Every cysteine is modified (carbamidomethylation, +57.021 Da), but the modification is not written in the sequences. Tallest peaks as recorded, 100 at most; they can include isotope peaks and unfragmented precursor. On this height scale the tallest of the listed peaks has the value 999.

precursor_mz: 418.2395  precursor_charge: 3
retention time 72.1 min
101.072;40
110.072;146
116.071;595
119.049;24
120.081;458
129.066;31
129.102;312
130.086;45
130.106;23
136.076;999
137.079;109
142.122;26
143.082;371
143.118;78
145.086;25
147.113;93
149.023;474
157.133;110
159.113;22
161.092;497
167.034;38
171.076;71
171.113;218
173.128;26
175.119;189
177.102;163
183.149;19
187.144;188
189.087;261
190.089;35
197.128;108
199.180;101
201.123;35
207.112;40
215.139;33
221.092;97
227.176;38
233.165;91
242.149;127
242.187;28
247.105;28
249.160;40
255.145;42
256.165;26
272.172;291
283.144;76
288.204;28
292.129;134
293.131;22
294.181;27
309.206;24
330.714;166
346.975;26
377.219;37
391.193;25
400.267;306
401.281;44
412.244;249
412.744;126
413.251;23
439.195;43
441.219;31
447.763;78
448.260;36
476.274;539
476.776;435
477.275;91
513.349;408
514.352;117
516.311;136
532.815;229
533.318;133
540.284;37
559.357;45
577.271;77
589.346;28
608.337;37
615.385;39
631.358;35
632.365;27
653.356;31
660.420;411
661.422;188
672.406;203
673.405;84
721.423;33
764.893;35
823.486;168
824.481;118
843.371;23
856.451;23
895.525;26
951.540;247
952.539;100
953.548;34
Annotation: 101.07 (int GA-28), 120.08 (imm F), 129.07 (int GA), 136.08 (imm Y), 137.08 (imm Y 13C), 143.12 (int IG-28), 161.09 (a2), 171.08 (b2-18), 171.11 (int IG), 175.12 (y1), 187.14 (int TI-28), 189.09 (b2), 190.09 (b2 13C), 197.13 (int TI-18), 215.14 (int TI), 242.15 (int IGA), 242.19 (int LK), 255.15 (y2-17), 272.17 (y2), 292.13 (int GAY), 293.13 (int GAY 13C), 330.71 (y5^2), 400.27 (y3), 412.24 (y6^2), 412.74 (y6^2 13C), 439.20 (int GAYF), 447.76 (y7^2), 448.26 (y7^2 13C), 476.27 (y8^2), 476.78 (y8^2 13C), 477.28 (y8^2 13C2), 513.35 (y4), 514.35 (y4 13C), 532.82 (y9^2), 533.32 (y9^2 13C), 660.42 (y5), 661.42 (y5 13C), 823.49 (y6), 951.54 (y8), 952.54 (y8 13C), 953.55 (y8 13C2)
Call: STIGAYFLKPR, very high, 99%
Modifications: none | Backbone bonds with an ion: 9 of 10 | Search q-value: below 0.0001 | Protein: WD repeat domain 36 (Wdr36, Q3TAQ9) | Observed mass: 1251.697 Da | Order not fixed by the main ion series: S1-T2

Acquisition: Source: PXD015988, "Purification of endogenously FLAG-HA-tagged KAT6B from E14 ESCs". The sample derives from Mus musculus. Experimental condition: strain: E14 embryonic stem cells; material: nuclear extract; genotype: endogenous N-terminal FLAG-HA-tagged Kat6b; treatment: FLAG affinity purification, bait KAT6B; extract: anti-FLAG pull-down eluate, in-gel trypsin digest. Protease: trypsin. Acquisition: HCD on Orbitrap Fusion Lumos.